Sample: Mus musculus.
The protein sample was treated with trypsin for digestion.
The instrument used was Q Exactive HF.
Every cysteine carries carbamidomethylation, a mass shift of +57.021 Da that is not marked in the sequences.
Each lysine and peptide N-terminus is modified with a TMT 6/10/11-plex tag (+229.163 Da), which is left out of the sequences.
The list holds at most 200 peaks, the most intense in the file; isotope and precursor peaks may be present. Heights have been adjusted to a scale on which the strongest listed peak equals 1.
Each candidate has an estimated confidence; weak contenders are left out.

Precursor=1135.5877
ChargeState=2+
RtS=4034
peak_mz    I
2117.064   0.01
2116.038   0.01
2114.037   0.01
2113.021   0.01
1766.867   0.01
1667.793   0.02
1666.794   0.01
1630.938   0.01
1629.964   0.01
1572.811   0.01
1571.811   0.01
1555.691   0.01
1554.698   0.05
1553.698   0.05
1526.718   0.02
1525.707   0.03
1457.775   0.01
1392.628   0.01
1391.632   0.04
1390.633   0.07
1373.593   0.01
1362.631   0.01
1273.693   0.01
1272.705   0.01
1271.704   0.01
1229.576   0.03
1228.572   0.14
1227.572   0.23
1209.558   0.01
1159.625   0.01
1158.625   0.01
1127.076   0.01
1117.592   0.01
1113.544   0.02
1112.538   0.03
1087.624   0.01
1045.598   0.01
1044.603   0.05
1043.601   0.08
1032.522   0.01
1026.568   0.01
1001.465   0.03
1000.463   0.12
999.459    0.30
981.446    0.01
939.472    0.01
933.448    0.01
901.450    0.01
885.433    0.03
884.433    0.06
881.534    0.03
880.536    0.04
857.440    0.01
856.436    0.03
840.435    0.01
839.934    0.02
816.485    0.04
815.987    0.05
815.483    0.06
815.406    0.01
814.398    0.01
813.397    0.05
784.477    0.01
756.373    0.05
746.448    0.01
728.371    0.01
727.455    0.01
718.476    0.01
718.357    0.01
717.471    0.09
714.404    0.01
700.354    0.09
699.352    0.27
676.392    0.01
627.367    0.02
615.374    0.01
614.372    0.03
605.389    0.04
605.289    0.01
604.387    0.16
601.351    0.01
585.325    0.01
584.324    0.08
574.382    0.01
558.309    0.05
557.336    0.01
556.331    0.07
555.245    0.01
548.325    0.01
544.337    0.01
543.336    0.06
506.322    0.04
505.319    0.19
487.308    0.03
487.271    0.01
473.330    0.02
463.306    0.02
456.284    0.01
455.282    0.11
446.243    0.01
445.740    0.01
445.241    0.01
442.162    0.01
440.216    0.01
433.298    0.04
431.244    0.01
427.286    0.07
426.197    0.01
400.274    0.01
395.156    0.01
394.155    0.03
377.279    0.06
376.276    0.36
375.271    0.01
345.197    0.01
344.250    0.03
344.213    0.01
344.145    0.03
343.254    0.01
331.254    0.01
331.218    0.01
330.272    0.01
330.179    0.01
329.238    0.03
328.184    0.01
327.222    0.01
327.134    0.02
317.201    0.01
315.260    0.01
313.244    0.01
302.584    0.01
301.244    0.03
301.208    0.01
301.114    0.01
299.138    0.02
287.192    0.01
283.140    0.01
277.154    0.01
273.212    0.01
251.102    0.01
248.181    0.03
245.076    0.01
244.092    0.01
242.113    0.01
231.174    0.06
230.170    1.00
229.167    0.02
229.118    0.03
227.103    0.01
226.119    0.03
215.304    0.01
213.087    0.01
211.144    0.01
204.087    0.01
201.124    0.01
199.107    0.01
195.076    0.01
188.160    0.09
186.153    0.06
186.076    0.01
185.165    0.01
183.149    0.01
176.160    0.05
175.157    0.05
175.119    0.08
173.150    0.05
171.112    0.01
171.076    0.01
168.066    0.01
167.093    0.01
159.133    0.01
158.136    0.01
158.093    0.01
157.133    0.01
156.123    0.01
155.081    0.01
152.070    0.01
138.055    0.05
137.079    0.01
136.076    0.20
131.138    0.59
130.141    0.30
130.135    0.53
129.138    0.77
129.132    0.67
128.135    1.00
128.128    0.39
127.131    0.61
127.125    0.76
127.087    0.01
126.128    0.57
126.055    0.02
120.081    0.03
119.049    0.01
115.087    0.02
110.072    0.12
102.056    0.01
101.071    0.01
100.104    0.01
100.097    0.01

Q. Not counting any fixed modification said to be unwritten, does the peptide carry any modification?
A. No, there is none to report.

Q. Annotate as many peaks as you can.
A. 128.135 = reporter ion, 230.170 = cleaved tag, 129.138 = reporter ion, 127.125 = reporter ion, 129.132 = reporter ion, 127.131 = reporter ion, 131.138 = reporter ion, 126.128 = reporter ion, 130.135 = reporter ion, 128.128 = reporter ion, 376.276 = y1, 130.141 = reporter ion, 999.459 = b8, 699.352 = b4, 1227.572 = b10, 136.076 = Y immonium, 505.319 = y2, 604.387 = y3, 1228.572 = b10 M+1, 1000.463 = b8 M+1, 455.282 = b2, 717.471 = y4, 700.354 = b4 M+1, 584.324 = b3, 1043.601 = y6, 556.331 = a3, 427.286 = a2, 1390.633 = b11, 231.174 = cleaved tag M+1, 377.279 = y1 M+1, 884.433 = b7, 813.397 = b6, 1553.698 = b12, 1554.698 = b12 M+1, 756.373 = b5, 1044.603 = y6 M+1, 1391.632 = b11 M+1, 605.389 = y3 M+1, 880.536 = y5, 506.322 = y2 M+1, 856.436 = a7, 487.308 = y2-H2O, 885.433 = b7 M+1, 1112.538 = b9, 1229.576 = b10 M+2, 1525.707 = a12, 1001.465 = b8 M+2, 881.534 = y5 M+1, 229.118 = DI internal, 344.145 = DID internal, 327.134 = YY internal, 1113.544 = b9 M+1, 299.138 = YY-CO internal, 1526.718 = a12 M+1, 1667.793 = b13 M+1, 1159.625 = y7 M+1, 1272.705 = y8 M+1, 585.325 = b3 M+1, 981.446 = b8-H2O, 442.162 = DYY internal, 1158.625 = y7, 814.398 = b6 M+1, 1127.076 = precursor-NH3++, 718.476 = y4 M+1, 1392.628 = b11 M+2, 1271.704 = y8, 1571.811 = y12, 245.076 = ED internal, 1666.794 = b13, 102.056 = E immonium, 456.284 = b2 M+1, 101.071 = Q immonium, 201.124 = DI-CO internal, 1362.631 = a11, 557.336 = a3 M+1, 1209.558 = b10-H2O, 857.440 = a7 M+1, 1045.598 = y6 M+2, 1555.691 = b12 M+2, 137.079 = Y immonium M+1, 301.114 = DGGA internal, 1457.775 = y10, 1026.568 = y6-NH3, 555.245 = IDYY internal, 327.222 = b1, 244.092 = GAD internal, 815.406 = b6 M+2, 1572.811 = y12 M+1, 440.216 = YYI internal, 277.154 = YI internal

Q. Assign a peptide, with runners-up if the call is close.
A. PQEDGGADIDYYIVEK, 0.99

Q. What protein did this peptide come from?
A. Titin (Ttn, A2ASS6), residues 27696 to 27711.

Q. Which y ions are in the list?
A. y1, y2, y3, y4, y5, y6, y7, y8, y10 and y12.